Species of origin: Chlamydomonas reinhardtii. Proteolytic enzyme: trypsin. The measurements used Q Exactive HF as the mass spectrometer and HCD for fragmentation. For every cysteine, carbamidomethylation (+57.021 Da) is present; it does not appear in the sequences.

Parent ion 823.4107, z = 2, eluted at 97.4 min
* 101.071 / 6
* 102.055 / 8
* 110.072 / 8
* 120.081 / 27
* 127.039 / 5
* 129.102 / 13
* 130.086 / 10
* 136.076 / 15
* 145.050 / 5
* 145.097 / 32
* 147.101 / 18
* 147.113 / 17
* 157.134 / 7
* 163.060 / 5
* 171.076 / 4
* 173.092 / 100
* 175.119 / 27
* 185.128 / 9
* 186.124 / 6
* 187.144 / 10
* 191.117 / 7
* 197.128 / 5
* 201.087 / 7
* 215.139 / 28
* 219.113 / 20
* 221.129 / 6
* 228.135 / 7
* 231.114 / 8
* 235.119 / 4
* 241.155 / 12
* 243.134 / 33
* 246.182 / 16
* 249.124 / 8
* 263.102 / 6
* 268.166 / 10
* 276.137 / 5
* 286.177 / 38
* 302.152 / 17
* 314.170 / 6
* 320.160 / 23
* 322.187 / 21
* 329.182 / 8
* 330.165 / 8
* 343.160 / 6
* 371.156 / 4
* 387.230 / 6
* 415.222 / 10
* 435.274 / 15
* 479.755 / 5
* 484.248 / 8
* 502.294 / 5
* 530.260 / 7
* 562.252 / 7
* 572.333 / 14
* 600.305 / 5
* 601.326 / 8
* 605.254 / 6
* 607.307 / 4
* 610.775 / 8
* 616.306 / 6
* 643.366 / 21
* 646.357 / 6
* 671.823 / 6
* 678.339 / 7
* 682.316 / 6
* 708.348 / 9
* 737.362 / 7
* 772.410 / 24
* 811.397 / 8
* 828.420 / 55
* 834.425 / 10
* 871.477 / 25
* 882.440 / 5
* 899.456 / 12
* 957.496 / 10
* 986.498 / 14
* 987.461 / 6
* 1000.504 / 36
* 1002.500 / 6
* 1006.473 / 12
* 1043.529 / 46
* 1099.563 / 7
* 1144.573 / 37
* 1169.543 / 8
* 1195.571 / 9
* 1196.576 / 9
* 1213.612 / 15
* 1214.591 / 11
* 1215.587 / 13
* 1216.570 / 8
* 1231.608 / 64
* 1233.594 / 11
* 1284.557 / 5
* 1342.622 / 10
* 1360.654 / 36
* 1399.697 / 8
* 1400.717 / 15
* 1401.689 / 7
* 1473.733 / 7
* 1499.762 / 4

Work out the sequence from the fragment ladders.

From precursor m/z 823.4107 and charge 2+, the neutral mass comes to 1644.807 Da.

Reading the y ions from the C-terminus, with water plus a proton (19.018) as the start:
y1 175.119: +156.101 = R
y2 322.187: +147.068 = F
y3 435.274: +113.087 = L/I
y4 572.333: +137.059 = H
y5 643.366: +71.033 = A
y6 772.410: +129.044 = E
y7 871.477: +99.067 = V
y8 986.498: +115.021 = D
y9 1043.529: +57.031 = G
y10 1144.573: +101.044 = T
y11 1231.608: +87.035 = S
y12 1360.654: +129.046 = E
y13 1473.733: +113.079 = L/I
Last y ion to whole peptide (MH+): 172.08 = a gap, perhaps A + T

b series read N-terminus first; origin at a proton (1.007):
b2 173.092: +172.085 = a gap, perhaps A + T
b3 286.177: +113.085 = L/I
b4 415.222: +129.045 = E

These singly charged ions give only part of the sequence: <172.085>LESTGDVEAHLFR. Any L could be I.

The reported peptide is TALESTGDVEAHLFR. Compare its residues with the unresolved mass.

172.085 Da is TA, whose residues add up to 172.085.
The peptide's calculated mass is 1644.811 Da.

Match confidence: high, 99%
Identified fragments: 173.092 (b(2)) | 1231.608 (y(11)) | 1043.529 (y(9)) | 286.177 (b(3)) | 1144.573 (y(10)) | 1360.654 (y(12)) | 243.134 (LE internal) | 145.097 (a(2)) | 215.139 (LE-CO internal) | 120.081 (imm F) | 175.119 (y(1)) | 871.477 (y(7)) | 772.410 (y(6)) | 322.187 (y(2)) | 643.366 (y(5)) | 1213.612 (y(11)-H2O) | 435.274 (y(3)) | 572.333 (y(4)) | 986.498 (y(8)) | 1215.587 (y(11)-NH3 isotope) | 1214.591 (y(11)-NH3) | 415.222 (b(4)) | 268.166 (b(3)-H2O) | 185.128 (AL internal) | 102.055 (imm E) | 330.165 (LES internal) | 110.072 (imm H) | 157.134 (AL-CO internal) | 1473.733 (y(13)) | 737.362 (y(13)++) | 201.087 (EA internal) | 616.306 (y(11)++) | 671.823 (y(12)-H2O++) | 314.170 (ALE internal) | 607.307 (y(11)-H2O++)